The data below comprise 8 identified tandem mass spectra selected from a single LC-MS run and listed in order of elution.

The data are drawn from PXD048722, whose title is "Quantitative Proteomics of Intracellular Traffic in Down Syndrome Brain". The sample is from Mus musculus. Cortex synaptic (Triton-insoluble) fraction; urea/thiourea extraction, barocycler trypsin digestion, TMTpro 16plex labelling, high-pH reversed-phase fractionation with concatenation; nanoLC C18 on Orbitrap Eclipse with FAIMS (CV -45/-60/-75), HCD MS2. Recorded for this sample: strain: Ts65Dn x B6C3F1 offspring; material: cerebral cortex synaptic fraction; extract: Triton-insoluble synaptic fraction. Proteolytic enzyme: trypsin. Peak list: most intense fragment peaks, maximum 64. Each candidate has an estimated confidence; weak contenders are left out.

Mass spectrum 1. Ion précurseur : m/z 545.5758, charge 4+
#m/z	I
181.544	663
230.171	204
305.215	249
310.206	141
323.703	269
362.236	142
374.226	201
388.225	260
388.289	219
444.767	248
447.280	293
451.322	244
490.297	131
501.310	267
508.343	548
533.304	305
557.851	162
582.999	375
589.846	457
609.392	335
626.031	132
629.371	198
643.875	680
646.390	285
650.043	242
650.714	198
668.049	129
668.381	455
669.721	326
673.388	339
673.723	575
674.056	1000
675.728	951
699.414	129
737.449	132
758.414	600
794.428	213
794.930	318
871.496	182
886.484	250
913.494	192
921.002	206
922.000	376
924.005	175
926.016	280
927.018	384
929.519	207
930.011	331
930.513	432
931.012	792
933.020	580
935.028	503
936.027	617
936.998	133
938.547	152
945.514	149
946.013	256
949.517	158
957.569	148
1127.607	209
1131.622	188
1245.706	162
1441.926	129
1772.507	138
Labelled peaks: y1 at 451.322, y2 at 508.343, y3 at 609.392, y4 at 737.449, y5²⁺ at 447.280, y7²⁺ at 533.304, y8²⁺ at 589.846, b1 at 362.236, b2 at 490.297, b3²⁺ at 323.703, b4²⁺ at 388.225, b5²⁺ at 444.767, b6²⁺ at 501.310, b7²⁺ at 557.851, b9²⁺ at 643.875, b3-NH3 at 629.371, b4-NH3 at 758.414, b5-NH3 at 871.496, intact tag at 305.215
Likeliest peptide: [TMTpro]-GQRELIIGDRQTGK[TMTpro]
Probability: 99%

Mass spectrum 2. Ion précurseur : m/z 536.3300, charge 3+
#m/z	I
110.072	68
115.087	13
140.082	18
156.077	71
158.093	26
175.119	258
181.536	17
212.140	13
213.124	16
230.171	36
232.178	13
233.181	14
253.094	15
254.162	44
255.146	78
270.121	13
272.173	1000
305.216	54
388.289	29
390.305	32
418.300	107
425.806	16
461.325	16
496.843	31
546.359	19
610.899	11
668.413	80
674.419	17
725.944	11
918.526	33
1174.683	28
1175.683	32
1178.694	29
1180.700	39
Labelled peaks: y1 at 175.119, y2 at 272.173, b1 at 418.300, b2²⁺ at 425.806, b3²⁺ at 461.325, b4²⁺ at 496.843, b6²⁺ at 610.899, b7²⁺ at 668.413, y1-NH3 at 158.093, y2-H2O at 254.162, y2-NH3 at 255.146, a1 at 390.305, intact tag at 305.216
Likeliest peptide: [TMTpro]-IK[TMTpro]AAVEDPR
Probability: 99%

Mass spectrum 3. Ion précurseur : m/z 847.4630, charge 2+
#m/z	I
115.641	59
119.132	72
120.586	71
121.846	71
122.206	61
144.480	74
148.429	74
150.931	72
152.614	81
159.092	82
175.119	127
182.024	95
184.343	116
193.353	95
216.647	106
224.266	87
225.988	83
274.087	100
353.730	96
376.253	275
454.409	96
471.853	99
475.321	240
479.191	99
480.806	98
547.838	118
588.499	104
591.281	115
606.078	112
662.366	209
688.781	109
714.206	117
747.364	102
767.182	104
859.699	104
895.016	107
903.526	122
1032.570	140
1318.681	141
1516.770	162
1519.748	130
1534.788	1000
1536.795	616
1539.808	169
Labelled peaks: y1 at 175.119, y5 at 662.366, y11 at 1318.681, b1 at 376.253, b2 at 475.321, b6 at 903.526, b7 at 1032.570, Imm-W at 159.092
Likeliest peptide: [TMTpro]-AVVNSQEWTLSR
Probability: 90%

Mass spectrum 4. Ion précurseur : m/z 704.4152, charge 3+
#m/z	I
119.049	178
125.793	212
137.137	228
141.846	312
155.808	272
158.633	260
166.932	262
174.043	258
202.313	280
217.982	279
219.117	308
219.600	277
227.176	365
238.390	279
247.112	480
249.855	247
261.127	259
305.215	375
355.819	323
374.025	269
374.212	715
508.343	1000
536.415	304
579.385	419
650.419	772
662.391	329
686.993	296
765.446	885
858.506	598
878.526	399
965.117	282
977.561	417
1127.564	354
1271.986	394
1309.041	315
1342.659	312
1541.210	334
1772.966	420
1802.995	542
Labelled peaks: y2 at 508.343, y3 at 579.385, y4 at 650.419, y5 at 765.446, y6 at 878.526, intact tag at 305.215
Likeliest peptide: [TMTpro]-QMRILMVGLDAAGK[TMTpro]
Probability: 90%

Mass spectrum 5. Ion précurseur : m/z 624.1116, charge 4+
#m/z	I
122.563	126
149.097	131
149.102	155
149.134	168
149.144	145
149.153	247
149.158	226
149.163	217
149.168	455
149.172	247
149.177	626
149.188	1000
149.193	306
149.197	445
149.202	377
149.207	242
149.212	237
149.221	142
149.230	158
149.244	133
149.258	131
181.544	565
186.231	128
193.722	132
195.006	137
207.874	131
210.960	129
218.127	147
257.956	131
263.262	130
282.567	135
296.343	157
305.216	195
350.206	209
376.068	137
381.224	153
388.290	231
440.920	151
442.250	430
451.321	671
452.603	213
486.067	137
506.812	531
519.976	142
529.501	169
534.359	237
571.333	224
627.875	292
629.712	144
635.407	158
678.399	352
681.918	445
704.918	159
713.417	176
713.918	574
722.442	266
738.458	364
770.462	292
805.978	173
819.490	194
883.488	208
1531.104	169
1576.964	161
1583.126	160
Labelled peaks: y1 at 451.321, y3²⁺ at 350.206, y5 at 883.488, y5²⁺ at 442.250, b3²⁺ at 506.812, b4²⁺ at 571.333, b5²⁺ at 627.875, b6²⁺ at 678.399, b7²⁺ at 713.918, b8²⁺ at 770.462, b9²⁺ at 805.978, y2-CH4SO at 534.359, y3-CH4SO at 635.407, y4-CH4SO at 722.442, y5-CH4SO at 819.490, b7-H2O²⁺ at 704.918, intact tag at 305.216
Likeliest peptide: [TMTpro]-M[Oxidation]QK[TMTpro]EITALAPSTM[Oxidation]K[TMTpro]
Probability: 99%

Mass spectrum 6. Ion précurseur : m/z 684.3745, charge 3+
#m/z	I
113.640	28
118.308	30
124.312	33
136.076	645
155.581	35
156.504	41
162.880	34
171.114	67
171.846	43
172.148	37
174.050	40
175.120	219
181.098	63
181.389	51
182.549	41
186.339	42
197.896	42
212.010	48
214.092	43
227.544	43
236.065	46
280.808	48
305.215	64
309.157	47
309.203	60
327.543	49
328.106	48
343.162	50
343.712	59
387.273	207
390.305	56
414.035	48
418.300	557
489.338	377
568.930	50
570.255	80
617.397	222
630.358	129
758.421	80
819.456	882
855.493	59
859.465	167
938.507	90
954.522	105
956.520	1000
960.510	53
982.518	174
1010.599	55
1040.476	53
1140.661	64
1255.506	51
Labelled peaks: y1 at 175.120, y3 at 387.273, y5 at 630.358, y6 at 758.421, y7 at 859.465, y8 at 956.520, b1 at 418.300, b2 at 489.338, b3 at 617.397, b5 at 819.456, b6 at 982.518, y8-H2O at 938.507, a1 at 390.305, a6 at 954.522, internal-QDV at 343.162, internal-PTQQD at 570.255, Imm-Y at 136.076, intact tag at 305.215
Likeliest peptide: [TMTpro]-IAQSDYIPTQQDVLR
Probability: 99%

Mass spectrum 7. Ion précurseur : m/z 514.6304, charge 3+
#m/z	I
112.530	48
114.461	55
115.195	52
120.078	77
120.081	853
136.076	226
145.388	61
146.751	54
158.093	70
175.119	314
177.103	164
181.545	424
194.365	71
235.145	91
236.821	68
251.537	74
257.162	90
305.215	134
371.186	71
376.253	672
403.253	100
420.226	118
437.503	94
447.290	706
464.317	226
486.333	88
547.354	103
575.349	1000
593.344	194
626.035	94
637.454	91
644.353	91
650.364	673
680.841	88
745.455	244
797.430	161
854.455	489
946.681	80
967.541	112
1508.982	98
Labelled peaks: y1 at 175.119, y5 at 593.344, y6 at 650.364, y7 at 797.430, y8 at 854.455, y9 at 967.541, b1 at 376.253, b2 at 447.290, b3 at 575.349, b5 at 745.455, y1-NH3 at 158.093, y2-NH3 at 257.162, y3-NH3 at 420.226, a3 at 547.354, Imm-F at 120.081, Imm-Y at 136.076, intact tag at 305.215
Likeliest peptide: [TMTpro]-AAQLGFGGVYVR
Probability: 99%

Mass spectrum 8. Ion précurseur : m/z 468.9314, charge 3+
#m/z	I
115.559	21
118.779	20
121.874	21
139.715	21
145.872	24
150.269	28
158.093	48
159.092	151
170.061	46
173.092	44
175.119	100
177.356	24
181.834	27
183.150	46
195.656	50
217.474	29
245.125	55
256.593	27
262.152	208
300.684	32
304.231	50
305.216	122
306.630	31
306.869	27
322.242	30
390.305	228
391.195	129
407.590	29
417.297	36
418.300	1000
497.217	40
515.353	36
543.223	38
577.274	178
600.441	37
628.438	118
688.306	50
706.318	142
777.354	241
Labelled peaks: y1 at 175.119, y2 at 262.152, y3 at 391.195, y4 at 577.274, y5 at 706.318, y6 at 777.354, b1 at 418.300, b2 at 515.353, b3 at 628.438, y1-NH3 at 158.093, y2-NH3 at 245.125, y5-H2O at 688.306, a1 at 390.305, a3 at 600.441, Imm-W at 159.092, intact tag at 305.216
Likeliest peptide: [TMTpro]-IPLAEWESR
Probability: 99%